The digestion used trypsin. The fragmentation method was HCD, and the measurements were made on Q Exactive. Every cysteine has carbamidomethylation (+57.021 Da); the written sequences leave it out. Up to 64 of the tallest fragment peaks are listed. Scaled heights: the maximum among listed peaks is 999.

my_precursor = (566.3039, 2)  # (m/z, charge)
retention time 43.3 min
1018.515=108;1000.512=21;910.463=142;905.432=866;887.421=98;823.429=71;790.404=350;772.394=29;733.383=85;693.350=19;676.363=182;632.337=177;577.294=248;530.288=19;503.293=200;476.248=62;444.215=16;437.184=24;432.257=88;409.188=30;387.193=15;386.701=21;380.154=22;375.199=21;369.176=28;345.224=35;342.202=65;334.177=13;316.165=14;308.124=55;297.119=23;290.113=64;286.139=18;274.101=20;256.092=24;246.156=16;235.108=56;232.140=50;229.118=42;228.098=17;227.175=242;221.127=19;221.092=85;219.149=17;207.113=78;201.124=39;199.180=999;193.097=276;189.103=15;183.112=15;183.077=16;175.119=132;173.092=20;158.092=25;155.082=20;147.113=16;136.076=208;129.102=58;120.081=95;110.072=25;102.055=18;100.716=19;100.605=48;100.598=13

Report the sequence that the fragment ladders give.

For the precursor at m/z 566.3039 in charge state 2+, the neutral mass is 1130.593 Da.

y series | from C-terminus | start H2O + H+ (19.018):
y1 175.119: +156.101 = R
y2 232.140: +57.021 = G
y3 345.224: +113.084 = L/I
y4 432.257: +87.033 = S
y5 503.293: +71.036 = A
y6 632.337: +129.044 = E
y7 733.383: +101.046 = T
y8 790.404: +57.021 = G
y9 905.432: +115.028 = D
y10 1018.515: +113.083 = L/I
From: last y ion; to: whole peptide (MH+); difference: 113.09 = L/I

b series from the N-terminal end, starting value H+ (1.007):
b2 227.175: +226.168 = maybe L/I + L/I
b3 342.202: +115.027 = D

The matching peptide is LLDGTEASLGR; 1130.593 Da is its calculated mass. The steps do not tell L from I, so the letters chosen there are not shown by the ladders.

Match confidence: firm
Matched peaks: a2 at 199.180 | y9 at 905.432 | y8 at 790.404 | b2 at 227.175 | y5 at 503.293 | y6 at 632.337 | y1 at 175.119 | y10 at 1018.515 | y9-H2O at 887.421 | y4 at 432.257 | y7 at 733.383 | b3 at 342.202 | y2 at 232.140 | internal LD at 229.118 | internal SL at 201.124 | y3 at 345.224 | y8-H2O at 772.394 | y1-NH3 at 158.092 | internal DGT-H2O at 256.092 | y8-H2O++ at 386.701 | y10-H2O at 1000.512 | internal DGT at 274.101 | internal LDG at 286.139 | Imm-E at 102.055 | y9-H2O++ at 444.215 | y8-NH3++ at 387.193 | internal SL-H2O at 183.112